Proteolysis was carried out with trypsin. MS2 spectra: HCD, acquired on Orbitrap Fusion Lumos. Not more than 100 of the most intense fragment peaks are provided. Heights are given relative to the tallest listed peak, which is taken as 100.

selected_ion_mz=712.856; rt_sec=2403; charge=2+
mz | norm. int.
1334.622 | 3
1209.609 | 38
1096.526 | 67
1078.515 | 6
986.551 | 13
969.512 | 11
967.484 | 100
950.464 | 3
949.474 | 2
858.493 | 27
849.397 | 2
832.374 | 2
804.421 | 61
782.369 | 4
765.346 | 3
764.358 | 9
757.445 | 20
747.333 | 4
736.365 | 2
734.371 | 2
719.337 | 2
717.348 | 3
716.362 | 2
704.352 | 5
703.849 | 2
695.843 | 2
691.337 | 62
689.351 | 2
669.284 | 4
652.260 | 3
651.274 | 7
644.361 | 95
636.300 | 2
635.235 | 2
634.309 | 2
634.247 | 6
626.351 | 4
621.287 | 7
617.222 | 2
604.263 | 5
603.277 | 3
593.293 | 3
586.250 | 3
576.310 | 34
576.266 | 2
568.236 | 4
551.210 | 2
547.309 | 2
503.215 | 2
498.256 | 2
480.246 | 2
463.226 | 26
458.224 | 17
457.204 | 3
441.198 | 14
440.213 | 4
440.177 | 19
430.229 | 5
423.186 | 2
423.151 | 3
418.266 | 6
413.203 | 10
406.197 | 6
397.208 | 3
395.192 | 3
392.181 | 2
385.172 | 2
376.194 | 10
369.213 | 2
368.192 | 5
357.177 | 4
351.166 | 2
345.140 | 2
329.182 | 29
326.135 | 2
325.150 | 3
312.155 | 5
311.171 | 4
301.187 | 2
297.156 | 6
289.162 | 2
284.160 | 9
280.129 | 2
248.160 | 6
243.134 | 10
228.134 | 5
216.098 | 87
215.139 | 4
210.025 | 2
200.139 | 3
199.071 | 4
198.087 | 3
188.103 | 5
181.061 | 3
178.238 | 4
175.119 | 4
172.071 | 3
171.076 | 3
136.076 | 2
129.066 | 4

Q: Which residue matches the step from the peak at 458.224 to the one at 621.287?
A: Between the peaks lies a gap of 163.063, matching tyrosine (Y), for which the residue mass is 163.063.

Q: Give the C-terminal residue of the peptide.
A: Residue: arginine (R).

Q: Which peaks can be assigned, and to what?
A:
175.119: y1
289.162: y2
376.194: y3
463.226: y4
576.310: y5
691.337: y6
804.421: y7
967.484: y8
1096.526: y9
1209.609: y10
216.098: b2
329.182: b3
458.224: b4
621.287: b5
734.371: b6
849.397: b7
949.474: y8-H2O
950.464: y8-NH3
1078.515: y9-H2O
198.087: b2-H2O
199.071: b2-NH3
311.171: b3-H2O
312.155: b3-NH3
440.213: b4-H2O
441.198: b4-NH3
603.277: b5-H2O
604.263: b5-NH3
716.362: b6-H2O
717.348: b6-NH3
832.374: b7-NH3
188.103: a2
301.187: a3
430.229: a4
593.293: a5
703.849: parent-H2O(2+)
200.139: int NL-CO
215.139: int LE-CO
228.134: int NL
243.134: int LE
357.177: int NLE
392.181: int YLD
406.197: int LEY
136.076: imm Y

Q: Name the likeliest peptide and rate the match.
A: TNLEYLDLSSNR
Probability: 99%

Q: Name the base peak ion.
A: The ion at m/z 967.484 is y8, corresponding to the last 8 residues (YLDLSSNR), charge 1+.

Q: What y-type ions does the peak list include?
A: y1, y2, y3, y4, y5, y6, y7, y8, y9 and y10.

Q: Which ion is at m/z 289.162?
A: What appears at m/z 289.162 is y2, namely the last 2 residues (NR), charge 1+.

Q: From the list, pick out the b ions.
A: b2, b3, b4, b5, b6 and b7.